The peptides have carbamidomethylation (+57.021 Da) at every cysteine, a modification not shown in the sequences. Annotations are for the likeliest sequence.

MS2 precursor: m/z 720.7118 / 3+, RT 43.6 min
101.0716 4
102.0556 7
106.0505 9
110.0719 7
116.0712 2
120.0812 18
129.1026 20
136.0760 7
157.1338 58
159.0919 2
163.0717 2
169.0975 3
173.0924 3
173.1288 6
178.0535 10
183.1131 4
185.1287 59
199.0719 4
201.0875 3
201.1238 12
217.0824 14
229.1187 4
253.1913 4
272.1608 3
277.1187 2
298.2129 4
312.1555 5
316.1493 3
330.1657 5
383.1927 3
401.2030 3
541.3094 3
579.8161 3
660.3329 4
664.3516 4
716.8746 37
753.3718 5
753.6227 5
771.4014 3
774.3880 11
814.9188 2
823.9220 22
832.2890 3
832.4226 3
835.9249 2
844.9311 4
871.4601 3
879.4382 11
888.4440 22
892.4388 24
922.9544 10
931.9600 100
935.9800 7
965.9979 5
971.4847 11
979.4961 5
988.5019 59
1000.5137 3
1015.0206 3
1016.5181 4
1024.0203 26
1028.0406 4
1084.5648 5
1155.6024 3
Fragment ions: 106.0505 y1 +S | 892.4388 y8 | 660.3329 y12^2 | 716.8746 y13^2 +L | 774.3880 y14^2 +D | 823.9220 y15^2 +V | 888.4440 y16^2 +E | 931.9600 y17^2 +S | 988.5019 y18^2 +I | 1024.0203 y19^2 +A | 185.1287 b2 +LA | 298.2129 b3 +I | 1028.0406 b19^2 | 217.0824 y2-H2O | 814.9188 y15-H2O^2 | 879.4382 y16-H2O^2 | 922.9544 y17-H2O^2 | 979.4961 y18-H2O^2 | 1015.0206 y19-H2O^2 | 157.1338 a2 | 173.0924 internal TA | 173.1288 internal IS-CO | 183.1131 internal IS-H2O | 201.0875 internal AE | 201.1238 internal IS | 229.1187 internal EV | 272.1608 internal AIS | 312.1555 internal ISE-H2O | 316.1493 internal SEV | 330.1657 internal ISE | 401.2030 internal AISE | 102.0556 imm. E
Call: LAISEVDLGRVDSRLETAES (0.99)
Modifications: none
Formula: C90H154N26O35
Precursor error: +3.0 ppm
Intensity explained: 77%
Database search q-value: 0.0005
Precursor neutral mass: 2159.114 Da
Specificity: one end was not made by the enzyme

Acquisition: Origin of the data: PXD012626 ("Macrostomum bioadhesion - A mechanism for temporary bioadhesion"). The sample was obtained from Macrostomum lignano. Experimental condition: strain: DV1; material: tail tissue; extract: deglycosylated. Peptides were generated by digestion with Lys-N. The peptide ions were fragmented by HCD; the mass spectrometer was Q Exactive.